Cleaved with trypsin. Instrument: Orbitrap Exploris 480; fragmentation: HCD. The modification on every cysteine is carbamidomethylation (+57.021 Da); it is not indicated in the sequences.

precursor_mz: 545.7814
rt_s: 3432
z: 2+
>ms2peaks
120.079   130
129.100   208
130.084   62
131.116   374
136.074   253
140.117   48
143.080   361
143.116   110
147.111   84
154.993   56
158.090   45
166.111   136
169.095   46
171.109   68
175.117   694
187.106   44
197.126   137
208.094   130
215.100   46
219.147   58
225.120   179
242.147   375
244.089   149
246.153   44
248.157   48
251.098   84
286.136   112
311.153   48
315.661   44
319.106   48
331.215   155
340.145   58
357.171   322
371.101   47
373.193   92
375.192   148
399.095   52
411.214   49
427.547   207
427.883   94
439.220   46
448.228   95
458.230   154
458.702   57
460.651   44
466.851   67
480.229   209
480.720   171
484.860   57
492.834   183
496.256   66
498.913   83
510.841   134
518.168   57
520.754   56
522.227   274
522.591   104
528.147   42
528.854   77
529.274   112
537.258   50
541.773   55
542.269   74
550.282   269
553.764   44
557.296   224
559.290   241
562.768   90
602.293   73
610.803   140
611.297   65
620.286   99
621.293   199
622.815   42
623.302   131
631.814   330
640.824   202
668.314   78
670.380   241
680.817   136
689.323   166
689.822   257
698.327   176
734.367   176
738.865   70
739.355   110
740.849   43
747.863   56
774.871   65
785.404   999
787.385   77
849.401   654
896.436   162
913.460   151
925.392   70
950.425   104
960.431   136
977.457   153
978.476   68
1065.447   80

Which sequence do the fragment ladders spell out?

Precursor m/z 545.7814 at 2+ works out to 1089.548 Da neutral mass.

For the y series, read from the C-terminus and start from water plus a proton (19.018):
y1 175.117: +156.099 = R
y3 375.192: +200.075 = a gap that could be A + E
y4 522.227: +147.035 = M(+15.99)
y5 621.293: +99.066 = V
y7 849.401: +228.108 = a gap that could be D + L/I, or E + V, or M + P
y8 977.457: +128.056 = Q
Mass difference, last y ion to MH+: 113.10 = L/I

b series, N-terminal residue first, counted from a proton (1.007):
b2 242.147: +241.140 = a gap that could be L/I + Q
b3 357.171: +115.024 = D
b(n) 787.385: +430.214 = a stretch that the mass alone does not identify
Delta mass, final b ion to full peptide (MH+ minus water): 285.16 = a gap that could be E + R, or V + W

Given the precursor mass, the b ion at 357.171 and the y ion at 621.293 break bonds that are 113.10 apart: L/I
Given the precursor mass, the b ion at 787.385 and the y ion at 375.192 break bonds that are 71.01 apart: A
Given the precursor mass, the b ion at 787.385 and the y ion at 175.117 break bonds that are 129.06 apart: E

Calculated mass 1089.549 Da; matched peptide IQDLVM(ox)AER. The mass differences alone cannot distinguish L from I.

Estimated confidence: 99%
Marked peaks: y1-17 (158.090) | y1 (175.117) | b2-17 (225.120) | b2 (242.147) | y5^2 (311.153) | b3-17 (340.145) | b3 (357.171) | y3 (375.192) | y4-64 (458.230) | y8-18^2 (480.229) | y8-17^2 (480.720) | y4 (522.227) | precursor-17^2 (537.258) | y5-64 (557.296) | y5 (621.293) | y6-64 (670.380) | y7-64 (785.404) | b7 (787.385) | y7 (849.401) | y8-64 (913.460) | y8-17 (960.431) | y8 (977.457)